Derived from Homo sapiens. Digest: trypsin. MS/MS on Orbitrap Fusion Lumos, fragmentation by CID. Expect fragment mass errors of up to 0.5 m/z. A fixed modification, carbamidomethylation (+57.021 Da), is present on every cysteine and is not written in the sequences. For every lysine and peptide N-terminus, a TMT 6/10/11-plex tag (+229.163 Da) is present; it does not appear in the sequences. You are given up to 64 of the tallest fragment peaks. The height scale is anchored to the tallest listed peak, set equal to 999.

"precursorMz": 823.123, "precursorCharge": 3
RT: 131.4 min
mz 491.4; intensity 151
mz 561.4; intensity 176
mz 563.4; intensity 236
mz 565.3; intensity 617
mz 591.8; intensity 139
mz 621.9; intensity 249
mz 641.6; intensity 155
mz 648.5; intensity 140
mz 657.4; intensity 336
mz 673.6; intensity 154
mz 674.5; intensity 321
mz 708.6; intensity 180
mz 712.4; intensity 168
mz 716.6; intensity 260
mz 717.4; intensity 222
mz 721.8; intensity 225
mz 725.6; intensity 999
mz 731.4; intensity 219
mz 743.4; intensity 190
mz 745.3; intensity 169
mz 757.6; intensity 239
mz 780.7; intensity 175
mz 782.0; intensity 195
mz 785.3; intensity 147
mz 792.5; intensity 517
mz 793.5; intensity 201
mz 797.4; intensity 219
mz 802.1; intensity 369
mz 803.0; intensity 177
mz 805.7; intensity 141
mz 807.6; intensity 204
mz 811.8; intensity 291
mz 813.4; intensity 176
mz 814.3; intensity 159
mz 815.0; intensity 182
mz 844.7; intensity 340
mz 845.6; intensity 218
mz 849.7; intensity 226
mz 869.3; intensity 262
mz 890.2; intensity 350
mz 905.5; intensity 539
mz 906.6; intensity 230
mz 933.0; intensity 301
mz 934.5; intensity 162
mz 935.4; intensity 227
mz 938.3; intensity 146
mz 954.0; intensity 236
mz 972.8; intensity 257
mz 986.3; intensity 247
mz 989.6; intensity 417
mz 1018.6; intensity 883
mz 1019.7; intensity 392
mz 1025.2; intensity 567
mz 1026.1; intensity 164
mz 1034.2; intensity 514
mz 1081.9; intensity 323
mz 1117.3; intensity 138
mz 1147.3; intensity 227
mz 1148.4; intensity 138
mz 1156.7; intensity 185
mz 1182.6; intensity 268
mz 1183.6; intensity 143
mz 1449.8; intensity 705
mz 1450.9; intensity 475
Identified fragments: 731.4: y6 | 844.7: y7 | 491.4: y8 2+ | 1182.6: y10 | 591.8: y10 2+ | 641.6: y11 2+ | 1449.8: y13 | 725.6: y13 2+ | 782.0: y14 2+ | 938.3: y17 2+ | 792.5: b5 | 905.5: b6 | 1018.6: b7 | 869.3: b14 2+ | 933.0: b15 2+ | 1034.2: b17 2+ | 1147.3: b19 2+ | 1025.2: b17-H2O 2+ | 565.3: a3 | 793.5: b5 iso1 | 845.6: y7 iso1 | 906.6: b6 iso1 | 1019.7: b7 iso1 | 1183.6: y10 iso1 | 1450.9: y13 iso1
Potential peptides:
1. SEFQAIIPAVNSHIQSDLLR	0.99
Modifications: only the fixed ones
Formula: C107[13C]4H180N29[15N]O33
Calculated monoisotopic mass: 2466.3434 Da
Explained intensity: 52%
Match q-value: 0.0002
Source protein: DNA mismatch repair protein Msh3 (MSH3, P20585)
Residues: 650-669
Precursor neutral mass: 2466.347 Da
Stretches of unproven order: S1-F3, Q4-A5, P8-A9, N11-S12, S16-D17